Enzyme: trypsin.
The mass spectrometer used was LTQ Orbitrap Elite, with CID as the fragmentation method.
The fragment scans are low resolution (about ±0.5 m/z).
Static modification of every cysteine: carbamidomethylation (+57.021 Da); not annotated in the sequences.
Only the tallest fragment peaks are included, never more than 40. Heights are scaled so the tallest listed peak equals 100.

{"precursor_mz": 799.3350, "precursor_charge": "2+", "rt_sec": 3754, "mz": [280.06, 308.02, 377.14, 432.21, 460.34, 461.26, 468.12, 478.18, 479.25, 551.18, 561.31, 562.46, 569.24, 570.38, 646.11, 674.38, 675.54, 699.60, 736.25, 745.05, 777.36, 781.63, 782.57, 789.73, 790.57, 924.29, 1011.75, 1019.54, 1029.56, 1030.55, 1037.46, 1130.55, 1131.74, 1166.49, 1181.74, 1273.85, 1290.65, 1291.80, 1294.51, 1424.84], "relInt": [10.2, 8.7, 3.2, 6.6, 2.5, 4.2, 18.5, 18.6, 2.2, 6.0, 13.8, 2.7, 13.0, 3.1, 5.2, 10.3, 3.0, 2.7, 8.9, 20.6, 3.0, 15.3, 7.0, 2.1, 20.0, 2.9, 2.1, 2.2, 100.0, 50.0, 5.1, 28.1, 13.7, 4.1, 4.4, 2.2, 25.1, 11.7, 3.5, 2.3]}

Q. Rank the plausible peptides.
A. CFCTPEELEQER
Confidence: secure

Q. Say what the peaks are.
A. 432.21: y3+, 561.31: y4+, 674.38: y5+, 1029.56: y8+, 1130.55: y9+, 1290.65: y10+, 646.11: y10++, 308.02: b2+, 468.12: b3+, 569.24: b4+, 924.29: b7+, 1037.46: b8+, 1166.49: b9+, 1294.51: b10+, 551.18: b4-H2O+, 777.36: b6-H2O+, 1019.54: b8-H2O+, 280.06: a2+, 790.57: prec-H2O++, 562.46: y4+ M+1, 570.38: b4+ M+1, 675.54: y5+ M+1, 1030.55: y8+ M+1, 1131.74: y9+ M+1, 1291.80: y10+ M+1

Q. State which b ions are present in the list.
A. b2, b3, b4, b7, b8, b9 and b10.

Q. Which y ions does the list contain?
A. y3, y4, y5, y8, y9 and y10.

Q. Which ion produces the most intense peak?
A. m/z 1029.56 is assigned as y8+, that is, the last 8 residues (PEELEQER), charge 1+.

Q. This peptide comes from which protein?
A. Glutamate--tRNA ligase (gltX, A0A7V9Z9Y7), residues 108 to 119.